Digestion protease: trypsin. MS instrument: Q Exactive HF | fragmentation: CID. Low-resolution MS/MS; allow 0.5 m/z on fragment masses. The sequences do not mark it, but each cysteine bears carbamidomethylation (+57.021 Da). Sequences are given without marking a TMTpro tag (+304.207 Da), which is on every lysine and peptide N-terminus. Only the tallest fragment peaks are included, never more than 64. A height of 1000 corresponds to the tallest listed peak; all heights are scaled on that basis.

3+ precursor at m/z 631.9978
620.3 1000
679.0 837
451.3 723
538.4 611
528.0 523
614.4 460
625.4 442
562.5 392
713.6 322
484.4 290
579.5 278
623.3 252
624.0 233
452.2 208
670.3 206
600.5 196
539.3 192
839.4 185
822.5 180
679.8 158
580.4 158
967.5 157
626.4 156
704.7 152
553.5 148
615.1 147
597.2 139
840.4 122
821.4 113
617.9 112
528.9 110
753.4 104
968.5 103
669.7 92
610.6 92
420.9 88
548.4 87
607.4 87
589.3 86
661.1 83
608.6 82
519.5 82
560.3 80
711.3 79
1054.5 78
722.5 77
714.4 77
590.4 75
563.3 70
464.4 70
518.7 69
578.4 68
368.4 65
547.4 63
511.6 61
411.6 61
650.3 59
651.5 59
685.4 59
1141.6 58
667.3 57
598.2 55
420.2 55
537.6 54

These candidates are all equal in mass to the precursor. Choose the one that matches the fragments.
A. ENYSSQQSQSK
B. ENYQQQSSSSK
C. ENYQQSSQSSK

Answer: C
Match counts for b and y ions: 6 for A, 9 for B and 13 for C.

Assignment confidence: near certain
Peak assignments: y1+ = 451.3, y2+ = 538.4, y3+ = 625.4, y4+ = 753.4, y5++ = 420.9, y6++ = 464.4, b3+ = 711.3, b4+ = 839.4, b5+ = 967.5, b5++ = 484.4, b6+ = 1054.5, b6++ = 528.0, b7+ = 1141.6, b9++ = 679.0, y3-H2O+ = 607.4, b4-H2O+ = 821.4, b7-H2O++ = 562.5, b10-H2O++ = 713.6, y5-H2O+ or b4-NH3+ = 822.5, y1+ 13C = 452.2, y2+ 13C = 539.3, y3+ 13C = 626.4, b5+ 13C = 968.5